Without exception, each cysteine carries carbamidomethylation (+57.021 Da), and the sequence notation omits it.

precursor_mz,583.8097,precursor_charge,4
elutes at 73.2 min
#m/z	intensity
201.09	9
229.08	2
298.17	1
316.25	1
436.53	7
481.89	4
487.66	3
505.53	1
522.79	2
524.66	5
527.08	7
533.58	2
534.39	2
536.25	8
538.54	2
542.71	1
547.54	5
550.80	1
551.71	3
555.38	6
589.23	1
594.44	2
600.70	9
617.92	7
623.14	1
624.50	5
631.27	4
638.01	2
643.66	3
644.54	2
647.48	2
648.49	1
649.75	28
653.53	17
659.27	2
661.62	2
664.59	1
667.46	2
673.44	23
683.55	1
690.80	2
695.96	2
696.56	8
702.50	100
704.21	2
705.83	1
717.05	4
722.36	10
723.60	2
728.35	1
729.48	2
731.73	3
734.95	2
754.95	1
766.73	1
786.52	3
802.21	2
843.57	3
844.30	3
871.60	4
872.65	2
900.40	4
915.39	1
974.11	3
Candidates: {"DLSAFIDKHASFEPIKKEKE": "99%"}
Modifications: none
Theoretical neutral mass: 2331.2111 Da
Share of listed intensity explained: 60%
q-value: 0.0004
Protein's organism: Schizosaccharomyces pombe
Neutral mass: 2331.210 Da
Residues the ladder does not order: D1-L2, F5-I6, D7-H9, S11-E13, P14-E20
Fragment assignments: a(2) (201.09), b(2) (229.08), y(15)(3+) or b(16)(3+) (600.70), y(10)(2+) (617.92), y(16)(3+) (649.75), y(11)(2+) (653.53), y(17)(3+) (673.44), y(18)(3+) (702.50), y(12)(2+) or b(13)-H2O(2+) (722.36), y(14)(2+) (843.57), y(7) (871.60), y(7) 13C (872.65)

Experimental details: Taxon: Schizosaccharomyces pombe OY26. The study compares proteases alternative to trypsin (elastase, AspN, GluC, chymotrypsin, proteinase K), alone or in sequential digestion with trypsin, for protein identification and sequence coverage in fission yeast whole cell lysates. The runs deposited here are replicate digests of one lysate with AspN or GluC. Digestion enzyme: Glu-C. Spectra were acquired by CID fragmentation; the instrument was LTQ Orbitrap Elite. Fragments were measured at unit resolution, so match them within 0.5 m/z.